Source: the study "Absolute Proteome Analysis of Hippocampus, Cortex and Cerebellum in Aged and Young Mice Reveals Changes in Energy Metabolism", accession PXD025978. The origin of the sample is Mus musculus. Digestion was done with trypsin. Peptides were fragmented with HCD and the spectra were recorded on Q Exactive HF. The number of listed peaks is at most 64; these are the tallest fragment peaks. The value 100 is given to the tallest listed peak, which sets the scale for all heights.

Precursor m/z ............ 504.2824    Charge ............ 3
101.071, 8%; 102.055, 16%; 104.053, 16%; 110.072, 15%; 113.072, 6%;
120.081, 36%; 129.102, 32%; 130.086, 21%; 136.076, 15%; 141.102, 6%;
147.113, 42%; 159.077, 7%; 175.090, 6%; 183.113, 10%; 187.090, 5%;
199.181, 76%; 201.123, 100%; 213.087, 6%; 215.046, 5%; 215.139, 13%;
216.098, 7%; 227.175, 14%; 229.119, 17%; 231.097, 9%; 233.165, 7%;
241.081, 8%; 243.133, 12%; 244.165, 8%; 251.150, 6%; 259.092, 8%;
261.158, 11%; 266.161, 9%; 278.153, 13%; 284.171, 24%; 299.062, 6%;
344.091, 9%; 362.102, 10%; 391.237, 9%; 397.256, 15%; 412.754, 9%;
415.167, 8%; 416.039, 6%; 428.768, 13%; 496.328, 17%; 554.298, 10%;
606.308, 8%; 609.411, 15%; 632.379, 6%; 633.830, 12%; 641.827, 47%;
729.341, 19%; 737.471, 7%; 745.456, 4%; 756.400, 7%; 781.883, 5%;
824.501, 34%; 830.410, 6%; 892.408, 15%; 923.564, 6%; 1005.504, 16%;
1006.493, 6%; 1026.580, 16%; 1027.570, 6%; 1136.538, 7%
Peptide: LIEECVSQIVLHK, 0.99
Modifications: none
Precursor mass error: +1.9 ppm
Matched intensity: 43%
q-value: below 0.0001
Observed mass: 1509.825 Da
Interpreted peaks:
Q immonium 101.071
E immonium 102.055
H immonium 110.072
y1-H2O 129.102
y1-NH3 130.086
y1 147.113
a2 199.181
b2 227.175
y2-H2O 266.161
y2 284.171
EEC-H2O internal 344.091
EEC internal 362.102
y3 397.256
y7²⁺ 412.754
y4 496.328
y5 609.411
y11-H2O²⁺ 633.830
y6 737.471
y7 824.501
y8 923.564
y9 1026.580